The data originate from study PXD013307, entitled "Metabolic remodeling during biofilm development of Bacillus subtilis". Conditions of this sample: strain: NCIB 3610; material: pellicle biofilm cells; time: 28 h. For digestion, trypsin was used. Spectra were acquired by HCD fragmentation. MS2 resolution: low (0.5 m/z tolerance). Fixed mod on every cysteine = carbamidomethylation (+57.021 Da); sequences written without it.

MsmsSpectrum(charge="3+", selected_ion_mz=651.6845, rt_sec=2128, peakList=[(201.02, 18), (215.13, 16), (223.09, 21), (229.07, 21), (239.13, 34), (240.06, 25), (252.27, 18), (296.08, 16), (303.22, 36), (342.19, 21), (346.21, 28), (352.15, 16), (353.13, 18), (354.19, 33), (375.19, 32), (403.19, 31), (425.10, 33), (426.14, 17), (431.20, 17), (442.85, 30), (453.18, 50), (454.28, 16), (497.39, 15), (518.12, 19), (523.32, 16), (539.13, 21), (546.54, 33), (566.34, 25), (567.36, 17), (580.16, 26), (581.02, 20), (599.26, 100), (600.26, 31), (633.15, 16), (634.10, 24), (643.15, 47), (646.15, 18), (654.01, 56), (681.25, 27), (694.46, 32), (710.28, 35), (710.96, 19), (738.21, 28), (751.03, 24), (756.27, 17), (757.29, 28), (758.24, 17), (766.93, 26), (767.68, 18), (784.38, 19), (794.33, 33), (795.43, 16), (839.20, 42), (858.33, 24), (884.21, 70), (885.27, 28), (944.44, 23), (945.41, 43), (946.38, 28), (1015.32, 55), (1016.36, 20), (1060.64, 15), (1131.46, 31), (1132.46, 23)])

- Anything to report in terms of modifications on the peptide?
  Modifications to report: none.

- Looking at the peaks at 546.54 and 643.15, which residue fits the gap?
  The interval measures 96.61 and matches proline (P), residue mass 97.05.

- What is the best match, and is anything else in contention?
  - EGAYLIDMTTSKPSLAKK | near certain, 99%

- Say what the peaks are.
  y3 at 346.21 | y10+++ at 354.19 | b4-H2O at 403.19 | y5 at 546.54 | y6 at 643.15 | y12++ at 654.01 | y13++ at 710.28 | y14++ at 766.93 | y8 at 858.33 | y16++ at 884.21 | y10 at 1060.64

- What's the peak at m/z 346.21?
  It is y3 at m/z 346.21: the last 3 residues (AKK), charge 1+.

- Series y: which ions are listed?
  y3, y5, y6, y8, y10, y12, y13, y14 and y16.

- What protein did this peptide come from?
  Uncharacterized oxidoreductase YkwC (ykwC, O34948), residues 88 to 105.